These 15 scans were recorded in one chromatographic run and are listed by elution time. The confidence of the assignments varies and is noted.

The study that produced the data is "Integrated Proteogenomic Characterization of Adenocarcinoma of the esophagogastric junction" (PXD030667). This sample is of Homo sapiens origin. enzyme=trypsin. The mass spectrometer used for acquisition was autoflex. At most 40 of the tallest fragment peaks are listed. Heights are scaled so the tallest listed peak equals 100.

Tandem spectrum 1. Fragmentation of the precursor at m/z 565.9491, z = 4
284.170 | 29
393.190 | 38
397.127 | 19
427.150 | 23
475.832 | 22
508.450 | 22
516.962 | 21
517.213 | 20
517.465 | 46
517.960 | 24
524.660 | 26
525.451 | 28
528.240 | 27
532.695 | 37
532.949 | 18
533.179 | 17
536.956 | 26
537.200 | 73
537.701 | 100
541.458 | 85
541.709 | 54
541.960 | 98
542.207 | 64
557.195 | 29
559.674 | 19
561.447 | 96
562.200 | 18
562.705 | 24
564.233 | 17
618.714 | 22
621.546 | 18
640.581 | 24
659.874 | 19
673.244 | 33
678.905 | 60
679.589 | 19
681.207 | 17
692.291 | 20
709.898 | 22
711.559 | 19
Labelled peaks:
m/z 284.17: y2 +HK
m/z 528.24: y4 +ED
m/z 393.19: y6++ +EK
m/z 711.56: y17+++
m/z 533.18: b9++
m/z 681.21: b11++ +S(+79.97)E
m/z 621.55: b15+++
m/z 659.87: b16+++ +D
m/z 524.66: b9-NH3++
m/z 541.46: prec-H3PO4++++
m/z 561.45: prec-H2O++++
m/z 541.71: prec-H3PO4++++ M+1
m/z 541.96: prec-H3PO4++++ M+2
m/z 542.21: prec-H3PO4++++ M+3
Leading candidate: KDDSHS(+79.97)AEDS(+79.97)EDEKEDHK, tentative or KDDS(+79.97)HSAEDS(+79.97)EDEKEDHK, doubtful or KDDS(+79.97)HS(+79.97)AEDSEDEKEDHK, doubtful
Positional isomers that this scan does not fully resolve.

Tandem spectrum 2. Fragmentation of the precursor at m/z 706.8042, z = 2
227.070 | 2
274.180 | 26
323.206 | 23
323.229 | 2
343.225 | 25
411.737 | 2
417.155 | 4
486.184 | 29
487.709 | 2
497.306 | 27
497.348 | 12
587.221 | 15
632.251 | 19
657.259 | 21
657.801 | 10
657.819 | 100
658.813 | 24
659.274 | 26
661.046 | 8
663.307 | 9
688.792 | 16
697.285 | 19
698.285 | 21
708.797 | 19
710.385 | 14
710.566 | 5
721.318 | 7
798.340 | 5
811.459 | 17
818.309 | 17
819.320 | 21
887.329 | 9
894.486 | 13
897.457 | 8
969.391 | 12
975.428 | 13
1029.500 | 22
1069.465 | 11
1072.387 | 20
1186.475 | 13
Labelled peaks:
m/z 969.39: y9
m/z 1072.39: b10
m/z 323.21: y3-H2O
m/z 487.71: b10-H3PO4++
m/z 657.82: prec-H3PO4++
m/z 698.29: prec-NH3++
Leading candidate: RASEDTTSGS(+79.97)PPK, doubtful or RASEDTTS(+79.97)GSPPK, doubtful or RASEDT(+79.97)TSGSPPK, doubtful or RASEDTT(+79.97)SGSPPK, doubtful
Positional isomers that this scan does not fully resolve.

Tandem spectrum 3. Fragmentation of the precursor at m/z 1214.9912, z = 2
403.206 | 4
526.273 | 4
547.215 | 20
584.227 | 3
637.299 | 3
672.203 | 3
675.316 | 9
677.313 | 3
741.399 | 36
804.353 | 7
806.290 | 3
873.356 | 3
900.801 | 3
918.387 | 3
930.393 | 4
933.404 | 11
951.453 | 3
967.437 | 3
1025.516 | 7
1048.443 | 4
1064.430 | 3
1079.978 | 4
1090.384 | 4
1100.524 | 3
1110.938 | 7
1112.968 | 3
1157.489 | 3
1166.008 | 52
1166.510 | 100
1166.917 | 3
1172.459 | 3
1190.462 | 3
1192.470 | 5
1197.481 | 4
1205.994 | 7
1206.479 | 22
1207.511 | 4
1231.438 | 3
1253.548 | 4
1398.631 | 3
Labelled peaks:
m/z 403.21: y3 +NNR
m/z 741.40: y6 +PQL
m/z 547.22: b5
m/z 675.32: b6 +K
m/z 804.35: b7 +E
m/z 933.40: b8 +E
m/z 1048.44: y9-H2O
m/z 1025.52: y10-H3PO4
m/z 1398.63: y13-H3PO4
m/z 1166.01: prec-H3PO4++
m/z 1205.99: prec-H2O++
m/z 1206.48: prec-NH3++
m/z 1166.51: prec-H3PO4++ M+1
Leading candidate: GMKDDKEEEEDGTGS(+79.97)PQLNNR, fairly confident or GMKDDKEEEEDGT(+79.97)GSPQLNNR, doubtful
Positional isomers that this scan does not fully resolve.

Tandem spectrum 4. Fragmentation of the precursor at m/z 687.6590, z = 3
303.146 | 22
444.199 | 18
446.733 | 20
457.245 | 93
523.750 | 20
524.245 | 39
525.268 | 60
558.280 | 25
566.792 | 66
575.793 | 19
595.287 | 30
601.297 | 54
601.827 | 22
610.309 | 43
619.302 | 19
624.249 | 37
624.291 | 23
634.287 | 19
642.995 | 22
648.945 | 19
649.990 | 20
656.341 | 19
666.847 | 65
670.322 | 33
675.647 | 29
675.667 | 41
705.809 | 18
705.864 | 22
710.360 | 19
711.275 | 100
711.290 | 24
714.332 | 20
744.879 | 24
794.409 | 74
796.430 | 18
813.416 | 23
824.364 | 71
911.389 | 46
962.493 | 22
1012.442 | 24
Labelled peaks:
m/z 457.25: y4
m/z 624.25: y5 +S(+79.97)
m/z 711.28: y6 +S
m/z 824.36: y7 +L
m/z 911.39: y8 +S
m/z 1012.44: y9 +T
m/z 634.29: y12++ +PAS
m/z 794.41: b8
m/z 962.49: b10 +PA
m/z 525.27: b11++ +S
m/z 575.79: b12++ +T
m/z 619.30: b13++ +S
m/z 813.42: y8-H3PO4
m/z 566.79: b12-H2O++
m/z 610.31: b13-H2O++
m/z 666.85: b14-H2O++
m/z 710.36: b15-H2O++
Leading candidate: RPPGPTTSPASTSLSS(+79.97)PGQR, fairly confident

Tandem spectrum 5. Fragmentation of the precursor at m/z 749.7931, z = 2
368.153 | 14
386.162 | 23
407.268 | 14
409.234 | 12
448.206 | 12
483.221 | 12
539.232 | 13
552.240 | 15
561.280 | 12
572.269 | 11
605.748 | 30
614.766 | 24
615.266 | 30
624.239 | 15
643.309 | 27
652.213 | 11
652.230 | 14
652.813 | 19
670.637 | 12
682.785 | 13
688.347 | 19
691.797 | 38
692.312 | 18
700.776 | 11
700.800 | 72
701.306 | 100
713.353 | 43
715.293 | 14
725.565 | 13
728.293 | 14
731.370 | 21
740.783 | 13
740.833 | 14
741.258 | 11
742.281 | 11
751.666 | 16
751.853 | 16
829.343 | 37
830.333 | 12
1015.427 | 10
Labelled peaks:
m/z 448.21: y4
m/z 728.29: y6 +S(+79.97)L
m/z 829.34: y7 +T
m/z 1015.43: y9 +SV
m/z 731.37: y7-H3PO4
m/z 614.77: y12-H3PO4++
m/z 386.16: b5-H3PO4
m/z 572.27: b7-H3PO4
m/z 652.23: b7-H2O
m/z 700.80: prec-H3PO4++
m/z 740.78: prec-H2O++
m/z 615.27: y12-H3PO4++ M+1
m/z 701.31: prec-H3PO4++ M+1
Leading candidate: TASGS(+79.97)SVTS(+79.97)LDGTR, doubtful or TASGS(+79.97)SVTSLDGT(+79.97)R, doubtful or TAS(+79.97)GSSVTS(+79.97)LDGTR, doubtful or TASGSS(+79.97)VTS(+79.97)LDGTR, doubtful
Positional isomers that this scan does not fully resolve.

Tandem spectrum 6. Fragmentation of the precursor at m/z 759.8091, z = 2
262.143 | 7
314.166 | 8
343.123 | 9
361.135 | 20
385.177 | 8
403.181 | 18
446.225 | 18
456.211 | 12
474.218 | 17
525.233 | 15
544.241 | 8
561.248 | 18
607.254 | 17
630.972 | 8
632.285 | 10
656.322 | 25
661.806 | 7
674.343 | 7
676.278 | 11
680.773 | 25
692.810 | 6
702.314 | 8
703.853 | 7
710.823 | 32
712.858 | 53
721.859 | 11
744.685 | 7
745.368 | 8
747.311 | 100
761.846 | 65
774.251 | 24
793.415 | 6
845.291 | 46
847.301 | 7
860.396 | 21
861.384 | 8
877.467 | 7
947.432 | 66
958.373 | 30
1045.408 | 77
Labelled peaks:
m/z 262.14: y2 +DK
m/z 607.25: y5 +SEE
m/z 774.25: y6 +S(+79.97)
m/z 845.29: y7 +A
m/z 958.37: y8 +I
m/z 1045.41: y9 +S
m/z 680.77: y12++ +SDL
m/z 361.14: b4
m/z 474.22: b5 +L
m/z 561.25: b6 +S
m/z 674.34: b7 +I
m/z 745.37: b8 +A
m/z 676.28: y6-H3PO4
m/z 747.31: y7-H3PO4
m/z 860.40: y8-H3PO4
m/z 947.43: y9-H3PO4
m/z 343.12: b4-H2O
m/z 456.21: b5-H2O
m/z 656.32: b7-H2O
m/z 446.23: a5
m/z 710.82: prec-H3PO4++
m/z 403.18: int. SSDL
Leading candidate: ASSDLSIAS(+79.97)SEEDK, fairly confident or ASSDLSIASS(+79.97)EEDK, doubtful
Positional isomers that this scan does not fully resolve.

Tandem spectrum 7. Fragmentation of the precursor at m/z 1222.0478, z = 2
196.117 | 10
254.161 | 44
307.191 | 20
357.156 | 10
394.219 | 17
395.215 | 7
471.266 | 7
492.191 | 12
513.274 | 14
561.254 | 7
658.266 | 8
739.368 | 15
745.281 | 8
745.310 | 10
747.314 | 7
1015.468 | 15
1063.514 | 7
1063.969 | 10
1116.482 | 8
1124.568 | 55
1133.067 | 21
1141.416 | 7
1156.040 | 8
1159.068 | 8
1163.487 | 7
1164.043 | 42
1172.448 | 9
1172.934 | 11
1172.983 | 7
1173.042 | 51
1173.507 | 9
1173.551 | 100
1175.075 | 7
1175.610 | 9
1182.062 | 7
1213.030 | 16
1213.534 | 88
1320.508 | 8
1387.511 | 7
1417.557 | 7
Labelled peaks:
m/z 471.27: y4
m/z 1124.57: y11
m/z 254.16: b2 +RP
m/z 492.19: b4 +AS(+79.97)
m/z 307.19: b3-H2O
m/z 394.22: b4-H3PO4
m/z 658.27: b6-H3PO4
m/z 745.31: b7-H3PO4
m/z 1173.04: prec-H3PO4++
m/z 1213.03: prec-H2O++
m/z 1213.53: prec-NH3++
m/z 1173.55: prec-H3PO4++ M+1
Leading candidate: RPAS(+79.97)PS(+79.97)SPEHLPATPAESPAQR, tentative or RPAS(+79.97)PSS(+79.97)PEHLPATPAESPAQR, tentative
Positional isomers that this scan does not fully resolve.

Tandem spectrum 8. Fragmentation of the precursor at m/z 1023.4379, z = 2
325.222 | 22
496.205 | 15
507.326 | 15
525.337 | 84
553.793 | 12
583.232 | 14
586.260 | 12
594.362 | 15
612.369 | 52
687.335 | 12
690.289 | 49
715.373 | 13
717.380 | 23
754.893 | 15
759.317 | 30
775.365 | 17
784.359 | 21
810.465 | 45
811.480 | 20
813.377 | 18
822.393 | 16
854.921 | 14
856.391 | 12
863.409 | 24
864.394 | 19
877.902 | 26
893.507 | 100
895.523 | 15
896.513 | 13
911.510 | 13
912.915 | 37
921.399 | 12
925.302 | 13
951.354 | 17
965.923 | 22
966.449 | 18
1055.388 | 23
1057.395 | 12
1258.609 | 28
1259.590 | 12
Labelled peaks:
m/z 690.29: y7
m/z 1055.39: y10 +PTS(+79.97)
m/z 325.22: b3 +KPV
m/z 525.34: b5 +TV
m/z 612.37: b6 +S
m/z 810.47: b8 +PT
m/z 759.32: y8-H3PO4
m/z 507.33: b5-H2O
m/z 594.36: b6-H2O
m/z 893.51: b9-H3PO4
m/z 1258.61: b12-H3PO4
Leading candidate: KPVTVSPTT(+79.97)PTS(+79.97)PTEGEAS, leaning or KPVTVSPTT(+79.97)PT(+79.97)SPTEGEAS, doubtful
Positional isomers that this scan does not fully resolve.

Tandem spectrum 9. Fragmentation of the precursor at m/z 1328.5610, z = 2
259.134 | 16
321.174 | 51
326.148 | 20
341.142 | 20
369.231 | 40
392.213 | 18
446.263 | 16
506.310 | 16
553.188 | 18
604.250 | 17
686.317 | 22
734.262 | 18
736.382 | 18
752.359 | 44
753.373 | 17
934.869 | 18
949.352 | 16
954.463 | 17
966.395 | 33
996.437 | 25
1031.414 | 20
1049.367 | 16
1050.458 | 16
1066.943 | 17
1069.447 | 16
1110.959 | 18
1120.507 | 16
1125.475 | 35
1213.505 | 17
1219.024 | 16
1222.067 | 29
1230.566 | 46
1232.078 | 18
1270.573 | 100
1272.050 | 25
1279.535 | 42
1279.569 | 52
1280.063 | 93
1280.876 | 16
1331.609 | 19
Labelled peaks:
m/z 321.17: y3 +SSK
m/z 392.21: y4 +A
m/z 752.36: y7 +C(+57.02)SL
m/z 996.44: y9 +ED
m/z 1125.48: y10 +E
m/z 949.35: b8
m/z 966.40: b9-H3PO4
m/z 1279.57: prec-H3PO4++
m/z 1280.06: prec-H3PO4++ M+1
Leading candidate: KGS(+79.97)ISS(+79.97)TQDTPVAVEEDC(+57.02)SLASSK, doubtful or KGS(+79.97)IS(+79.97)STQDTPVAVEEDC(+57.02)SLASSK, doubtful or KGSIS(+79.97)S(+79.97)TQDTPVAVEEDC(+57.02)SLASSK, doubtful or KGS(+79.97)ISSTQDT(+79.97)PVAVEEDC(+57.02)SLASSK, doubtful
Positional isomers that this scan does not fully resolve.

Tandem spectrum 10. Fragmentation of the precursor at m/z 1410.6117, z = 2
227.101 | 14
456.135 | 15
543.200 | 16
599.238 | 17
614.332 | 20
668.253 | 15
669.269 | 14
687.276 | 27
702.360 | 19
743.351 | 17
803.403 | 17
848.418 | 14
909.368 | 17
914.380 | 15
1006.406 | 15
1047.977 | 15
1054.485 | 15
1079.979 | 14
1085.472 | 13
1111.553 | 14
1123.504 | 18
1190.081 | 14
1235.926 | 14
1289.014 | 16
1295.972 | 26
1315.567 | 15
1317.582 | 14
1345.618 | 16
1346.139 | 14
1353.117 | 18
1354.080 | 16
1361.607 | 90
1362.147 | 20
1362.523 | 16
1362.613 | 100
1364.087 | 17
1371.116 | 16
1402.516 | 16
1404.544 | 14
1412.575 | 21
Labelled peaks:
m/z 702.36: y6
m/z 803.40: y7 +T
m/z 599.24: b6
m/z 1054.49: b11
m/z 1315.57: b14 +SSS
m/z 668.25: b7-H2O
m/z 1123.50: b12-H2O
Leading candidate: SHSESASPSALSSSPNNLS(+79.97)PTGWSQPK, tentative

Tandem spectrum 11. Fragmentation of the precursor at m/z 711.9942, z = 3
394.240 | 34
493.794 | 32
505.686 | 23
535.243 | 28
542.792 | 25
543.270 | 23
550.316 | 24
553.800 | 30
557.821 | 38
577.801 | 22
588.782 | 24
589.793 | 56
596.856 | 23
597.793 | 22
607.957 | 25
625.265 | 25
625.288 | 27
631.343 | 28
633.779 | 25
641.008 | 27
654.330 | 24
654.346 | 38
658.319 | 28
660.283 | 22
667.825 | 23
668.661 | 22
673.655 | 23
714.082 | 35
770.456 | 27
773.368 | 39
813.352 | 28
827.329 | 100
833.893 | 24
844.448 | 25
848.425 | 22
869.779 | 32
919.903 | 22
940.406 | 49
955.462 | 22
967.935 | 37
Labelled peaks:
m/z 625.27: y5
m/z 827.33: y7 +SD
m/z 940.41: y8 +L
m/z 633.78: y11++ +PTQ
m/z 967.94: y17++
m/z 394.24: b4
m/z 597.79: b11++
m/z 654.35: b12++ +L
m/z 848.43: b16++
m/z 625.29: y11-NH3++
m/z 773.37: y14-H3PO4++
m/z 813.35: y14-H2O++
m/z 770.46: b8-H3PO4
m/z 588.78: b11-H2O++
Leading candidate: KAPPPPIS(+79.97)PTQLSDVSS(+79.97)PR, tentative or KAPPPPIS(+79.97)PTQLSDVS(+79.97)SPR, doubtful
Positional isomers that this scan does not fully resolve.

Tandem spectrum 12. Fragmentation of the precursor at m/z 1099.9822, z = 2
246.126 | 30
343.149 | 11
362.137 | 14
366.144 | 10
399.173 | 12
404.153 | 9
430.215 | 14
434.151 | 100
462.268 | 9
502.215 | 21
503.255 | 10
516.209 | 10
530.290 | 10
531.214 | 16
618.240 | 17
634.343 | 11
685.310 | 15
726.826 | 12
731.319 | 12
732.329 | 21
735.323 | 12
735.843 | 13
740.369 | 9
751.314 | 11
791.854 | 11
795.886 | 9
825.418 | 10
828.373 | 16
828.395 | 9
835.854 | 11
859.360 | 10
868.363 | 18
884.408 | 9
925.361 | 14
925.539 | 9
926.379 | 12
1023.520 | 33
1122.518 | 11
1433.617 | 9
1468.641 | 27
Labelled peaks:
m/z 751.31: y6
m/z 925.36: y8 +SS
m/z 1468.64: y13
m/z 434.15: b3 +C(+57.02)IC(+57.02)
m/z 531.21: b4 +P
m/z 618.24: b5 +S
m/z 731.32: b6 +L
m/z 828.37: b7 +P
m/z 740.37: y7-H3PO4
m/z 1023.52: y10-H3PO4
m/z 246.13: a2
Leading candidate: C(+57.02)IC(+57.02)PSLPYSPVSSPQSS(+79.97)PR, leaning or C(+57.02)IC(+57.02)PSLPYSPVSSPQS(+79.97)SPR, doubtful
Positional isomers that this scan does not fully resolve.

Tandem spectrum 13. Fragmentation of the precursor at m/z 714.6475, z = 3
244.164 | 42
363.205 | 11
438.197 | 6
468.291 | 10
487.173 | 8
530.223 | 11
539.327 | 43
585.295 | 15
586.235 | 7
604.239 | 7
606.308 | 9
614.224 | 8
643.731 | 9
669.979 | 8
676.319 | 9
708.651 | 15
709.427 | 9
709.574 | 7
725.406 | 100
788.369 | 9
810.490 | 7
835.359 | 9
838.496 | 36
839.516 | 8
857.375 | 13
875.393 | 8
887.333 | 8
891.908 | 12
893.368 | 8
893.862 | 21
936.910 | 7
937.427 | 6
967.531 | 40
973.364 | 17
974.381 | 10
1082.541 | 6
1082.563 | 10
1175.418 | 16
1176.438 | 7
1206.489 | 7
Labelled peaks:
m/z 244.16: y2 +PK
m/z 973.36: y8
m/z 1175.42: y10 +DS
m/z 468.29: b4
m/z 539.33: b5 +A
m/z 725.41: b6 +W
m/z 363.21: b6++
m/z 838.50: b7 +L
m/z 967.53: b8 +E
m/z 1082.56: b9 +D
m/z 585.30: b10++ +S
m/z 893.37: b15++
m/z 788.37: y7-H3PO4
m/z 875.39: y8-H3PO4
m/z 438.20: y8-H3PO4++
m/z 1206.49: y11-H3PO4
m/z 643.73: y11-H2O++
m/z 810.49: a7
m/z 708.65: prec-H2O+++
Leading candidate: RPTLAWLEDSSSC(+57.02)S(+79.97)DIPK, tentative or RPTLAWLEDSSS(+79.97)C(+57.02)SDIPK, doubtful or RPTLAWLEDSS(+79.97)SC(+57.02)SDIPK, doubtful
Positional isomers that this scan does not fully resolve.

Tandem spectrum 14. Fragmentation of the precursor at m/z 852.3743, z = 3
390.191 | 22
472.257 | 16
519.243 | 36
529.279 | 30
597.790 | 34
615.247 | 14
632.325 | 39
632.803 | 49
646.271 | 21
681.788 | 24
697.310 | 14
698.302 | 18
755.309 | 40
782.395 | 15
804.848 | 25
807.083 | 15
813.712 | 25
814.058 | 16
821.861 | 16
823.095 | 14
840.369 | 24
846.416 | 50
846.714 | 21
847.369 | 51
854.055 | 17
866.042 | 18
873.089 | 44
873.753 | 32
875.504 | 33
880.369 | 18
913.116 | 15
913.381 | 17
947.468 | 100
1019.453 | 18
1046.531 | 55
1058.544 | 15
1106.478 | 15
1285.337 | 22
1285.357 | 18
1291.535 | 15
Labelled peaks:
m/z 390.19: y3 +DQK
m/z 519.24: y4 +E
m/z 632.33: y5 +L
m/z 846.42: y7 +DV
m/z 947.47: y8 +T
m/z 1046.53: y9 +V
m/z 632.80: y11++ +AM(+15.99)
m/z 1106.48: y20++
m/z 472.26: b4
m/z 529.28: b5 +G
m/z 880.37: b8 +PSS(+79.97)
m/z 1291.54: b12
m/z 913.38: y16-NH3++
m/z 782.40: b8-H3PO4
m/z 846.71: prec-NH3+++
Leading candidate: MVIQGPSS(+79.97)PQGEAM(+15.99)VTDVLEDQK, leaning or MVIQGPS(+79.97)SPQGEAM(+15.99)VTDVLEDQK, doubtful
Positional isomers that this scan does not fully resolve.

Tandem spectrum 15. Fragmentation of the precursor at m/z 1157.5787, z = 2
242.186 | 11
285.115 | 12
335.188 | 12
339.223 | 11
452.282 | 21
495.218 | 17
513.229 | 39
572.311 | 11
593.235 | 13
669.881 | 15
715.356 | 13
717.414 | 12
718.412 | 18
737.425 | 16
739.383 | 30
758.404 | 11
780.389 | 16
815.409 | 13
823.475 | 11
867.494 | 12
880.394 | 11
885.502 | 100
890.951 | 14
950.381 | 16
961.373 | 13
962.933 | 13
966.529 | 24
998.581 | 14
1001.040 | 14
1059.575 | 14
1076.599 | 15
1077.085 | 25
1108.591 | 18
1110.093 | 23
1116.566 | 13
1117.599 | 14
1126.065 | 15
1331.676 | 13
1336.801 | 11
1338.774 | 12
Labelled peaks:
m/z 717.41: y6
m/z 885.50: y8 +PA
m/z 998.58: y9 +L
m/z 1336.80: y12 +PQI
m/z 737.43: y13++ +H
m/z 966.53: y17++
m/z 593.24: b5
m/z 242.19: y2-H2O
m/z 867.49: y8-H2O
m/z 1001.04: y18-H3PO4++
m/z 285.12: b3-H3PO4
m/z 880.39: b8-H3PO4
m/z 1331.68: b12-H3PO4
m/z 962.93: b17-NH3++
m/z 1108.59: prec-H3PO4++
m/z 513.23: int. PATQD
Leading candidate: SQS(+79.97)PLM(+15.99)THPQILPATQDILK, leaning or S(+79.97)QSPLM(+15.99)THPQILPATQDILK, doubtful
Positional isomers that this scan does not fully resolve.